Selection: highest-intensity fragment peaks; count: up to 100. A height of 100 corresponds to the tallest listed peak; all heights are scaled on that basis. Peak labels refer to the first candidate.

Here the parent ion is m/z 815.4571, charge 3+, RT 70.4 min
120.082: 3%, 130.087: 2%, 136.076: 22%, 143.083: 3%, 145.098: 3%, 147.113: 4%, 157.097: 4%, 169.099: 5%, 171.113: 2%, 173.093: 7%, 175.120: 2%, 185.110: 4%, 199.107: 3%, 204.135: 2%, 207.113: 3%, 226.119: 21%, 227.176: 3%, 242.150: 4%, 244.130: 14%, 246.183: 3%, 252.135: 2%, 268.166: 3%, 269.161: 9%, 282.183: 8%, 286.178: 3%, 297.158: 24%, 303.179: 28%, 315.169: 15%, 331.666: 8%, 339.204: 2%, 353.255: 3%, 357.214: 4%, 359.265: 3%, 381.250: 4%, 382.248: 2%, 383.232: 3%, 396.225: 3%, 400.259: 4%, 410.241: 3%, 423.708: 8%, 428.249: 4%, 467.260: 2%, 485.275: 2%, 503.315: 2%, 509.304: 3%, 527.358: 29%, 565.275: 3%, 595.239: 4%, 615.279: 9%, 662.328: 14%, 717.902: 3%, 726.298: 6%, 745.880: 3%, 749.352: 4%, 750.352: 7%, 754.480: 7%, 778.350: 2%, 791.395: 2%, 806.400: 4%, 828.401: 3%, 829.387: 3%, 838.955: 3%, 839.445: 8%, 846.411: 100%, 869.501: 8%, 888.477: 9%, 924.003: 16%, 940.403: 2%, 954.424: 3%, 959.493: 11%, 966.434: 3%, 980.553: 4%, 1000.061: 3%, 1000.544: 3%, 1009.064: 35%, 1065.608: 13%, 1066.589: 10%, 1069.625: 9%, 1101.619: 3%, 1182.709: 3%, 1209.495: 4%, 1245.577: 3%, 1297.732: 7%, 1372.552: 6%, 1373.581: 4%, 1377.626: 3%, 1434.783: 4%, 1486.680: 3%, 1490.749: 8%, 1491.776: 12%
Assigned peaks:
ion	m/z
y1 +K	147.11
y2 +V	246.18
y3 +L	359.27
y5 +PA	527.36
y7 +NL	754.48
y8 +D	869.50
y10 +TV	1069.63
y11 +L	1182.71
y12 +D	1297.73
y13 +H	1434.78
y13++	717.90
y16++ +NAG	838.96
y17++ +V	888.48
y18++ +A	924.00
y19++ +L	980.55
y20++ +G	1009.06
y21++ +L	1065.61
b2 +AA	143.08
b3 +T	244.13
b4 +A	315.17
b5 +L	428.25
b6 +G	485.28
b20++	959.49
y1-NH3	130.09
y20-H2O++	1000.06
y20-NH3++	1000.54
b3-H2O	226.12
b4-H2O	297.16
b5-H2O	410.24
b6-H2O	467.26
a5	400.26
AT-CO internal	145.10
PA internal	169.10
LG internal	171.11
AT internal	173.09
ALG internal	242.15
TAL-H2O internal	268.17
LPA internal	282.18
TAL internal	286.18
ATAL internal	357.21
PALV internal	381.25
NLPA internal	396.23
Match: AATALGLAVNAGHDLTVDNLPALVK, probability 99%
Chemical formula: C108H182N30O34
Monoisotopic mass: 2443.3435 Da
Precursor mass error: +2.5 ppm
From protein: Pyridoxine 5'-phosphate synthase (pdxJ, Q57CC2)
Residues: 186-210
Order taken from the database: N10-G12, T16-V17, N19-L20, P21-A22
Another precursor seems to contribute: AYSGDTPTFGPDYIIPSPFDQR [z=3] - y1 175.12, y2 303.18, y4 565.28, b6 595.24, y5 662.33, y7 846.41, b9 940.40

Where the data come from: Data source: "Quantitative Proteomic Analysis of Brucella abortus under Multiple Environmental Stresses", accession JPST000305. Taxon: Brucella abortus. Sample conditions: strain: 104-M; material: cells. Proteins were proteolysed with trypsin. MS used: Q Exactive.